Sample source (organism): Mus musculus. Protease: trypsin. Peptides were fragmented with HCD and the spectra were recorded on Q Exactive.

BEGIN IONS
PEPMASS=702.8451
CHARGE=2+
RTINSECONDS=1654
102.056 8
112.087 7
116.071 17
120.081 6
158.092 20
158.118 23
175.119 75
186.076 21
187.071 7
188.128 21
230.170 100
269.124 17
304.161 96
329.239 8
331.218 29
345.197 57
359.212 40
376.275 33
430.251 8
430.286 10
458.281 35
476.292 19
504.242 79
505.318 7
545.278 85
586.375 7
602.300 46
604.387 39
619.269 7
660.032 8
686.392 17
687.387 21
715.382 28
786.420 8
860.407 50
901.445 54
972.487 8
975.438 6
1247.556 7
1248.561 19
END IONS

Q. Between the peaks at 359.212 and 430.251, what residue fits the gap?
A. The gap is 71.039, which matches alanine (A), residue mass 71.037.

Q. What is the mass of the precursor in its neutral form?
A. 1403.676 Da, the result of (m/z minus 1.00728) times 2.

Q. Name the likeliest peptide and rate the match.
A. (tmt)-EADGLADAEER
Reliability: 0.99

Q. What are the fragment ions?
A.
102.056  immonium E
112.087  immonium R-NH3
158.092  y1-NH3
175.119  y1
187.071  int(AD)
230.170  intact tag
304.161  y2
331.218  a1
359.212  b1
430.251  b2
504.242  y4
545.278  b3
602.300  b4
619.269  y5
687.387  a5
715.382  b5
786.420  b6
860.407  y8
901.445  b7
972.487  b8
975.438  y9

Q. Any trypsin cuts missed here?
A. There are none.

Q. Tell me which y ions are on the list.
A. y1, y2, y4, y5, y8 and y9.